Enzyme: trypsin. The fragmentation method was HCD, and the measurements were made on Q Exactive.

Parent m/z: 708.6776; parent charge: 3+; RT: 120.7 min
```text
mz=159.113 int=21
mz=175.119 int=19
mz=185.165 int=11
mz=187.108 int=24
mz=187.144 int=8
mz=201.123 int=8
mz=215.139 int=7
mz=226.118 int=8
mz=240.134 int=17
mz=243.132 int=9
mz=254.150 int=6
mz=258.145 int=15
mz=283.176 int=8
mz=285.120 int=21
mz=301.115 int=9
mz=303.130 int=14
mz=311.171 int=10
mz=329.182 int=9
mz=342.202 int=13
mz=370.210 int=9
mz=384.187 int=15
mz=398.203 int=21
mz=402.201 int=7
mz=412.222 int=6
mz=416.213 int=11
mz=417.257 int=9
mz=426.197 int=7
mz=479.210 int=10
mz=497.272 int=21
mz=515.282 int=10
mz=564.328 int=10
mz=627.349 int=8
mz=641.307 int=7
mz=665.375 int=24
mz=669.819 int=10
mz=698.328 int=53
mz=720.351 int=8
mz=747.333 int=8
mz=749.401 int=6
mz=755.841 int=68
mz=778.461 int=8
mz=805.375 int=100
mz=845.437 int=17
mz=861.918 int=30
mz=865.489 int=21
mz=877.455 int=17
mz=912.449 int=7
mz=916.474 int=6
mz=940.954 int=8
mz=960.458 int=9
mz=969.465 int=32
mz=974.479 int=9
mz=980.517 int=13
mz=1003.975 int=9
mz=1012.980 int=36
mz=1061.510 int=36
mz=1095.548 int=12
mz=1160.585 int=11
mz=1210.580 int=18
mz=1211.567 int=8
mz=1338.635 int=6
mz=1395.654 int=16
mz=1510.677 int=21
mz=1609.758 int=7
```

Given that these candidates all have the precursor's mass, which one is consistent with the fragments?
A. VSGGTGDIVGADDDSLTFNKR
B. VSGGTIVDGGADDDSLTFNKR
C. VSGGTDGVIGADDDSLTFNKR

Candidate B, VSGGTIVDGGADDDSLTFNKR.

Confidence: confident, 99%
Ions assigned: 175.119 = y1; 417.257 = y3; 564.328 = y4; 665.375 = y5; 778.461 = y6; 865.489 = y7; 980.517 = y8; 1095.548 = y9; 1210.580 = y10; 641.307 = y11²⁺; 1338.635 = y12; 669.819 = y12²⁺; 1395.654 = y13; 698.328 = y13²⁺; 1510.677 = y14; 755.841 = y14²⁺; 1609.758 = y15; 805.375 = y15²⁺; 861.918 = y16²⁺; 912.449 = y17²⁺; 940.954 = y18²⁺; 969.465 = y19²⁺; 1012.980 = y20²⁺; 187.108 = b2; 402.201 = b5; 515.282 = b6; 747.333 = y14-NH3²⁺; 960.458 = y19-H2O²⁺; 1003.975 = y20-H2O²⁺; 226.118 = b3-H2O; 384.187 = b5-H2O; 497.272 = b6-H2O; 159.113 = a2; 187.144 = int. TI-CO; 201.123 = int. SL; 215.139 = int. TI; 301.115 = int. DGGA; 303.130 = int. SGGT; 329.182 = int. GGTI